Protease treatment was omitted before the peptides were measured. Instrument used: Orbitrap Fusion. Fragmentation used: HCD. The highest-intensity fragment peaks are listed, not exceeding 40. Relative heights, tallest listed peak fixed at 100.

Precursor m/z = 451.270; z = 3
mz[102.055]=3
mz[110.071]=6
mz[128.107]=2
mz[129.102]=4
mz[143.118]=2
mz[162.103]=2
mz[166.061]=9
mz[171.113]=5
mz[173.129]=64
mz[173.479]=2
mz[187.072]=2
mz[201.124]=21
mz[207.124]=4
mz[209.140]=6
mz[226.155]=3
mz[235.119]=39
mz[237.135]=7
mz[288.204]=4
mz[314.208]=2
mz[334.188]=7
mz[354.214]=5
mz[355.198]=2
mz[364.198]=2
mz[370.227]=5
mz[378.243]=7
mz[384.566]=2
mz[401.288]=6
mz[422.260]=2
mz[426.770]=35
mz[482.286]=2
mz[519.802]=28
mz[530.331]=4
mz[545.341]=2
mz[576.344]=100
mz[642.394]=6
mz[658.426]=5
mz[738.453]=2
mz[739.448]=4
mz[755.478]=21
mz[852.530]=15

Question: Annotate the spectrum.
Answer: imm. E = 102.055; int LG-CO = 143.118; int LG = 171.113; a_2 = 173.129; int GE = 187.072; b_2 = 201.124; int PK = 226.155; y_2 = 288.204; b_3 = 314.208; int PKE = 355.198; y_6^2 = 378.243; y_10^3 = 384.566; y_3 = 401.288; y_11^3 = 422.260; y_7^2 = 426.770; y_8-H2O^2 = 482.286; y_9^2 = 519.802; y_4 = 530.331; y_10^2 = 576.344; y_5 = 658.426; y_6-NH3 = 738.453; y_6 = 755.478; y_7 = 852.530

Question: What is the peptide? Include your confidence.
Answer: {"SLLGEPPKEIRL": "99%"}